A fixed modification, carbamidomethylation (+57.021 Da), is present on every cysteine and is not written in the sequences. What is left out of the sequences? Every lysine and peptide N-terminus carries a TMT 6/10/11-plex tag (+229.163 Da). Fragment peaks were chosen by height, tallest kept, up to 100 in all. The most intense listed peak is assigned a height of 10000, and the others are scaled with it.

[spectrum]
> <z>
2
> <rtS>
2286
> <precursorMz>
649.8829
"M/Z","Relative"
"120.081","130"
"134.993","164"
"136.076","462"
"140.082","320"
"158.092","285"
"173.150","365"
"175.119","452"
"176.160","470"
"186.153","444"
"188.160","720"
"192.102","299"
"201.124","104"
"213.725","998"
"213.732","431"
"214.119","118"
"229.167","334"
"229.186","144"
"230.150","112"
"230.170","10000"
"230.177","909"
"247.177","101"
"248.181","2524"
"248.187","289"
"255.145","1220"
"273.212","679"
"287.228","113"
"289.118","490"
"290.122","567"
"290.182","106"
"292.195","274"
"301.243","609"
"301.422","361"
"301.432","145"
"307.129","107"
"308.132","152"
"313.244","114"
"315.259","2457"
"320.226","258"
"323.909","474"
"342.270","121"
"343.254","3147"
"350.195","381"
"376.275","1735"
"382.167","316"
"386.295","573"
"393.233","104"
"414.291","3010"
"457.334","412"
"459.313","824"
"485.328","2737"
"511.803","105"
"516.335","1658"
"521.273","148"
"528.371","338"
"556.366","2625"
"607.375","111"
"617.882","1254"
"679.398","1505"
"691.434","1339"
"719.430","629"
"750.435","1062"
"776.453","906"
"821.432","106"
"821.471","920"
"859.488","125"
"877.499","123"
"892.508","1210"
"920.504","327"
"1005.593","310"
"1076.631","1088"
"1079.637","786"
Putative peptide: LAAAYGM(+15.99)K
Chance of being right: 99%
Elemental formula: C53[13C]8H101N11[15N]2O15S; Mass error: +3.3 ppm; Share of listed intensity explained: 67%; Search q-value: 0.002; Protein match: Ras-related protein Rab-39B (Rab39b, Q8BHC1); Taxon: Mus musculus; Order not fixed by the main ion series: none
Peaks accounted for: 136.08: imm. Y | 214.12: internal AAA | 230.17: tag ion | 315.26: a1 | 343.25: b1 | 376.28: y1 | 386.30: a2 | 414.29: b2 | 457.33: a3 | 459.31: y2-CH4SO | 485.33: b3 | 516.34: y3-CH4SO | 528.37: a4 | 556.37: b4 | 617.88: parent-CH4SO²⁺ | 679.40: y4-CH4SO | 691.43: a5 | 719.43: b5 | 750.44: y5-CH4SO | 776.45: b6 | 821.47: y6-CH4SO | 859.49: b7-CH4SO | 892.51: y7-CH4SO

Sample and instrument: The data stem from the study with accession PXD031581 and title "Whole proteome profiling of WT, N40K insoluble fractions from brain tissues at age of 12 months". Organism(s): Mus musculus. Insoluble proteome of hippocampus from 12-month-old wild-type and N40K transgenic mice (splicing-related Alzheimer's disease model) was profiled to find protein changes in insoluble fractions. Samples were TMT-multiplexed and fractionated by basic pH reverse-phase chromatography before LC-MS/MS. Sample conditions: run type: fraction series; material: hippocampus; time: 12 months of age; extract: RIPA-insoluble fraction (8 M urea, 2% SDS); tmt mix: wild type and N40K transgenic; fraction: 32. Cleaved with trypsin. MS/MS on Q Exactive HF, fragmentation by HCD.